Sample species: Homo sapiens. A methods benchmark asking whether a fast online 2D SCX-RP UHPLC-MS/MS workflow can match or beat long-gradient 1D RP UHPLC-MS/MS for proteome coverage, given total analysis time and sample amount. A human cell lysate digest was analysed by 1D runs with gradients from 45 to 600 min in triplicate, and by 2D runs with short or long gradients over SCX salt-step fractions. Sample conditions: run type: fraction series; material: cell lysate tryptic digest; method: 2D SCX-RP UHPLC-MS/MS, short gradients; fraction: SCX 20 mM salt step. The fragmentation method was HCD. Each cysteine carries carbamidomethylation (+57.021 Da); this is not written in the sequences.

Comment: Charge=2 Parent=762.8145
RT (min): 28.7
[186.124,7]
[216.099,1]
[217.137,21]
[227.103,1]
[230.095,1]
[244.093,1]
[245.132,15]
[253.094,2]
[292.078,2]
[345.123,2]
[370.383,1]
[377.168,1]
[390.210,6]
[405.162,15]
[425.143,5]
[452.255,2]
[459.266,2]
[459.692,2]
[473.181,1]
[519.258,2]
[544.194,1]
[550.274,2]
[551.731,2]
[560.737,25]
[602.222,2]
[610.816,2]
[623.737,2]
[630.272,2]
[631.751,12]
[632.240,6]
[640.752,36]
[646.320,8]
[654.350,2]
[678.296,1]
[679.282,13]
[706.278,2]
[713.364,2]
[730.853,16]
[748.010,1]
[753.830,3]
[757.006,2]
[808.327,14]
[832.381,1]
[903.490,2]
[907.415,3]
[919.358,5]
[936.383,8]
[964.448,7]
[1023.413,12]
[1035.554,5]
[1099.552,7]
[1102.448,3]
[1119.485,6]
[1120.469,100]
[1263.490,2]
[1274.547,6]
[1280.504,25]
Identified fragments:
m/z 390.210: y_3+ +TNR
m/z 519.258: y_4+ +Q[Deamidated]
m/z 679.282: y_5+ +C
m/z 808.327: y_6+ +E
m/z 936.383: y_7+ +Q
m/z 1023.413: y_8+ +S
m/z 1120.469: y_9+ +P
m/z 560.737: y_9++
m/z 1280.504: y_10+ +C
m/z 640.752: y_10++
m/z 706.278: y_11++ +M
m/z 245.132: b_2+ +IM
m/z 405.162: b_3+ +C
m/z 919.358: y_7-NH3+
m/z 459.692: y_7-H2O++
m/z 1102.448: y_9-H2O+
m/z 551.731: y_9-H2O++
m/z 1263.490: y_10-NH3+
m/z 631.751: y_10-H2O++
m/z 632.240: y_10-NH3++
m/z 217.137: a_2+
m/z 377.168: a_3+
m/z 216.099: int SQ
m/z 292.078: int MC
m/z 345.123: int CPS
m/z 473.181: int CPSQ
m/z 602.222: int PSQEC
Proposed peptides: {"IMCPSQECQ[Deamidated]TNR": "95%"}
Molecular formula: C58H97N19O23S3 | Calculated monoisotopic mass: 1523.6167 Da | Precursor error: -1.5 ppm | Explained intensity: 76% | Backbone bonds with an ion: 9 of 11 | From protein: DNA replication licensing factor MCM7 (MCM7, P33993) | Location: 204-215 | Observed mass: 1523.614 Da